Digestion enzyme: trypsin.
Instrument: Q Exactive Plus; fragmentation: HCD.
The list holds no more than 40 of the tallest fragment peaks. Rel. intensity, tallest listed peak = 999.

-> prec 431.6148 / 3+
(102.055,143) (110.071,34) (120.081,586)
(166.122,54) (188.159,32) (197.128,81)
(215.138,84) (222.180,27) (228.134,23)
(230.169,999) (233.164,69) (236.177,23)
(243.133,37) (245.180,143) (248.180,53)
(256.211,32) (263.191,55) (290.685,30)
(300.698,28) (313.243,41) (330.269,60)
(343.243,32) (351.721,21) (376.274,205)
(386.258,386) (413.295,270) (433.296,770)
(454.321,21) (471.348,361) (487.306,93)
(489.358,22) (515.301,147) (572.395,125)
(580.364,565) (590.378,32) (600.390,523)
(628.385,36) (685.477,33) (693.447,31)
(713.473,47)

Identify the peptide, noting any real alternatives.
LK[+229.1629]ELFGK[+229.1629]
Probability correct: 0.98

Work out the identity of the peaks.
376.274: y1
433.296: y2
580.364: y3
290.685: y3^2+
693.447: y4
590.378: y6^2+
471.348: b2
236.177: b2^2+
600.390: b3
300.698: b3^2+
713.473: b4
454.321: b2-NH3
572.395: a3
685.477: a4
215.138: int EL-CO
243.133: int EL
487.306: int K[+229.1629]E
102.055: imm E
120.081: imm F
230.169: tag ion

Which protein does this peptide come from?
Polyadenylate-binding protein 1 (Pabpc1, P29341), residues 207 to 213 (other genes whose proteins hold it: 2).